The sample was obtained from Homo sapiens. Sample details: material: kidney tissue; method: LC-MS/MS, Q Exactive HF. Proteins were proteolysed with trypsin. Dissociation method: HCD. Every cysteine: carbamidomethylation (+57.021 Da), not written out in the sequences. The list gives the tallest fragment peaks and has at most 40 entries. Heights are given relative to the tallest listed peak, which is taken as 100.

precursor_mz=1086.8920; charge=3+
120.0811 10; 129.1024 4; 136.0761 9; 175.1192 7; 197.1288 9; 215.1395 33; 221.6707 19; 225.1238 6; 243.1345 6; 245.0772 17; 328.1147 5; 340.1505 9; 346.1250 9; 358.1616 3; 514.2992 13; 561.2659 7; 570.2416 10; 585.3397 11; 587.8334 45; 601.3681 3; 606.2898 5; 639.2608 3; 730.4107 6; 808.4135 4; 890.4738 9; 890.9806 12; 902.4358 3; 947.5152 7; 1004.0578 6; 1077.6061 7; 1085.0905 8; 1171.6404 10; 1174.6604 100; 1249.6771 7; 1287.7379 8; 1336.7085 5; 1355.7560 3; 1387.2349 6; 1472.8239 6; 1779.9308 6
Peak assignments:
y1: 175.1192
y5: 601.3681
y6: 730.4107
y9: 1077.6061
y10: 1174.6604
y10^2: 587.8334
y11: 1287.7379
y13: 1472.8239
y16: 1779.9308
y16^2: 890.4738
y19^2: 1085.0905
b2: 243.1345
b3: 358.1616
b2-H2O: 225.1238
b3-H2O: 340.1505
b5-H2O: 570.2416
a2: 215.1395
int. N[+0.9840]E: 245.0772
int. N[+0.9840]ET-H2O: 328.1147
int. N[+0.9840]ET: 346.1250
Imm-Y: 136.0761
y16^2 iso1: 890.9806
Top hit: EIN[+0.9840]ETSSSQLYLLGSYNALPPLHEALLER (tentative) or EINETSSSQ[+0.9840]LYLLGSYNALPPLHEALLER (doubtful)
Protein's organism: Homo sapiens